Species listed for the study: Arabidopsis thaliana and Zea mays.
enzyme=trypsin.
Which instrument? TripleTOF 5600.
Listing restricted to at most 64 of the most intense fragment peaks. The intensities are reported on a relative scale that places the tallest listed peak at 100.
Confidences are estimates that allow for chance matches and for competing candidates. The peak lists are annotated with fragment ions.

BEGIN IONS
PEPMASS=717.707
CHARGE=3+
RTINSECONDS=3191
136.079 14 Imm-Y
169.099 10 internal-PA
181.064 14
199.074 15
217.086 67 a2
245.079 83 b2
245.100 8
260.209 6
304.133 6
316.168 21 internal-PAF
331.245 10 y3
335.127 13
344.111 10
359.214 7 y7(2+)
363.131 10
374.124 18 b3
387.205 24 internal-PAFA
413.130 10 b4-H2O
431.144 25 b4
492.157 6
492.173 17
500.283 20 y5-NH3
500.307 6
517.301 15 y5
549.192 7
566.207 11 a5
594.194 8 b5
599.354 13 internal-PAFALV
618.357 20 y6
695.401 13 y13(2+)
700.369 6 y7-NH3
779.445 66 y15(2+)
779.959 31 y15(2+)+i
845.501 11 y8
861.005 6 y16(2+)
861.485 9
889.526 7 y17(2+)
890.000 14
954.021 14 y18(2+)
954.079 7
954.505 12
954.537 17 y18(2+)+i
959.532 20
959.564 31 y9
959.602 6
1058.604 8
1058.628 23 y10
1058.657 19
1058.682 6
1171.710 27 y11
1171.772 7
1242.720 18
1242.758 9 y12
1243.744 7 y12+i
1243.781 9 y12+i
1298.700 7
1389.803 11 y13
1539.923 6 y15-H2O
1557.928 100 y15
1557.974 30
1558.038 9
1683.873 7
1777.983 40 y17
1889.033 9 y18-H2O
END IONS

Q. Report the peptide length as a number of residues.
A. It has 20 residues.

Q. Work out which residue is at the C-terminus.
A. K, lysine.

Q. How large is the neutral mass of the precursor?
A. In daltons, 2150.099, from (m/z − 1.00728) × 3.

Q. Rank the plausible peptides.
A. {"DEEGYPAFALVNKVTGEALK": "85%", "DEEGYPAFALVNKVTGEAIK": "15%"}
The sequence fits with Ile and with Leu.

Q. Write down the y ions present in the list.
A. y3, y5, y6, y7, y8, y9, y10, y11, y12, y13, y15, y16, y17 and y18.

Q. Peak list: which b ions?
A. b2, b3, b4 and b5.

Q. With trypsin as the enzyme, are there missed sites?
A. The count is 1, after K13.

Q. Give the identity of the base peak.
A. Peak at m/z 1557.928, assigned y15: the last 15 residues (PAFALVNKVTGEALK), charge 1+.